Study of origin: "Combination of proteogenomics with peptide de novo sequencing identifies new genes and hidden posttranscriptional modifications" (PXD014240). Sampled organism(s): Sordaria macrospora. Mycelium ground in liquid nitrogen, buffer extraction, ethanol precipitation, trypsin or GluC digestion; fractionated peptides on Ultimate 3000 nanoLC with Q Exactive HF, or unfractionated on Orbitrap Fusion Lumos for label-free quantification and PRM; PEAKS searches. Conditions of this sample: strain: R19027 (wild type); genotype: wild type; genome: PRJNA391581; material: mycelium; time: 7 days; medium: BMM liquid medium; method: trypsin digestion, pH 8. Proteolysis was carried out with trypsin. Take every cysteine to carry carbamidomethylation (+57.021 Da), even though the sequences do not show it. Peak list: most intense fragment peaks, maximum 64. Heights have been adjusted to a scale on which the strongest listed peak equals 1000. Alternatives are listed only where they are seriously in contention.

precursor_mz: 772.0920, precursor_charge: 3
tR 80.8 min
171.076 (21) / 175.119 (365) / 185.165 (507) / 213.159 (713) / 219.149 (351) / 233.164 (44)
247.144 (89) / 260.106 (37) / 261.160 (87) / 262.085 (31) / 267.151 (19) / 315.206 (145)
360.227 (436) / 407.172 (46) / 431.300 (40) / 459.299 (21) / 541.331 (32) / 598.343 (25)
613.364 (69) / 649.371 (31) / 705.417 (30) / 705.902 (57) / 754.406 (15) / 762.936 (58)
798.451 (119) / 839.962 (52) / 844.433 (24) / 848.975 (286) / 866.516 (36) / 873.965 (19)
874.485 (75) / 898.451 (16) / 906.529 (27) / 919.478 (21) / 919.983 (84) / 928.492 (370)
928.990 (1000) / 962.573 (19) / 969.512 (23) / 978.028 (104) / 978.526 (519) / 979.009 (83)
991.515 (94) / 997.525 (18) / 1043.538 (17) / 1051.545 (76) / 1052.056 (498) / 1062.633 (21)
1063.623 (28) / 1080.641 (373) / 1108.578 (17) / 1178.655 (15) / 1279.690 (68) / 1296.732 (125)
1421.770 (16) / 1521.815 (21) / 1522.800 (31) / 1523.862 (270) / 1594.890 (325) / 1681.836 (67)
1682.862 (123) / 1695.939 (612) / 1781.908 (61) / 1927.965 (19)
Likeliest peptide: VLFVCTANLTDTIPRPLLDR
Match probability: 99%
Could also be: none found
Mods: only the fixed ones
Formula: C103H172N28O30S
Theoretical neutral mass: 2313.2515 Da
Matched intensity: 62%
Bonds covered: 13 of 19
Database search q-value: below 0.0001
Source protein: Lon protease homolog, mitochondrial (PIM1, A0A8S9A5D7)
Location: 703-722
Labelled peaks: 175.119 (y1+), 185.165 (a2+), 213.159 (b2+), 219.149 (internal FV-CO), 233.164 (internal LF-CO), 247.144 (internal FV), 260.106 (internal VC), 261.160 (internal LF), 262.085 (internal CT), 360.227 (b3+), 407.172 (internal FVC), 431.300 (a4+), 459.299 (b4+), 598.343 (y10++), 613.364 (y5+), 705.417 (y12++), 839.962 (y15-NH3++), 866.516 (y7+), 919.478 (y16-H2O++), 919.983 (y16-NH3++), 928.492 (y16++), 962.573 (y8-NH3+), 969.512 (y17-NH3++), 978.028 (y17++), 1051.545 (y18++), 1062.633 (y9-H2O+), 1063.623 (y9-NH3+), 1080.641 (y9+), 1178.655 (y10-NH3+), 1279.690 (y11-NH3+), 1296.732 (y11+), 1523.862 (y13+), 1594.890 (y14+), 1695.939 (y15+), 1781.908 (b16-NH3+)